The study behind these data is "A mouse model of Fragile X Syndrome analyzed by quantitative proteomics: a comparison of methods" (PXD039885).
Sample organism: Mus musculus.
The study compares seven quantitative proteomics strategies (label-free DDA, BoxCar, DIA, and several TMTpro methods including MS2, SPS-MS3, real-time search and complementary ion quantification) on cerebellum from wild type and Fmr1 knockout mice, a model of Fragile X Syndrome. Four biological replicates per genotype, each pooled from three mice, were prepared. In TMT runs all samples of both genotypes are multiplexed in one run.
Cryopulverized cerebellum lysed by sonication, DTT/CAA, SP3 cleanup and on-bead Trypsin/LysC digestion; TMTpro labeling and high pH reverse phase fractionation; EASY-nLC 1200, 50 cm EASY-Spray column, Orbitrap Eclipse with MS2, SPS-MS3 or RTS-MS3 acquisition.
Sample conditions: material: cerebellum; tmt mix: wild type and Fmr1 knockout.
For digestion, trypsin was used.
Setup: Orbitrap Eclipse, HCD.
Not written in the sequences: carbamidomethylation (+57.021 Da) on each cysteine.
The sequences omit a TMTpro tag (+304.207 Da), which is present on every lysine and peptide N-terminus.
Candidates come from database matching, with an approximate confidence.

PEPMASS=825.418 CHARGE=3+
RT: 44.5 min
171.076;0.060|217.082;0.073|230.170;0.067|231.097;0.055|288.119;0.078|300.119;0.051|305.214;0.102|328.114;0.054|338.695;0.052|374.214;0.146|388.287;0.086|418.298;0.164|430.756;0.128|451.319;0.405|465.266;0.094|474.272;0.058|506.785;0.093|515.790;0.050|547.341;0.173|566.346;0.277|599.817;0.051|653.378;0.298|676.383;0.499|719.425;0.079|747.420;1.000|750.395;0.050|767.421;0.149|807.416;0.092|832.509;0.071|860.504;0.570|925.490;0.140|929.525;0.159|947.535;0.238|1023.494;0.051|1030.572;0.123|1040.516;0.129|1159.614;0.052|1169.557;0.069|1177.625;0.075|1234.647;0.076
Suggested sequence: LEEALSTEGAEDTGNSDK (firm, 99%)
Chemical formula: C90[13C]14H170N22[15N]4O42 | Cleavages seen: 15 of 17
Marked peaks: 451.319: y1 | 566.346: y2 | 653.378: y3 | 767.421: y4 | 925.490: y6 | 1040.516: y7 | 1169.557: y8 | 418.298: b1 | 547.341: b2 | 676.383: b3 | 747.420: b4 | 860.504: b5 | 947.535: b6 | 1177.625: b8 | 1234.647: b9 | 750.395: y4-NH3 | 807.416: y5-NH3 | 1023.494: y7-NH3 | 929.525: b6-H2O | 1030.572: b7-H2O | 1159.614: b8-H2O | 719.425: a4 | 832.509: a5 | 217.082: int. DT | 231.097: int. TE | 288.119: int. TEG | 305.214: intact tag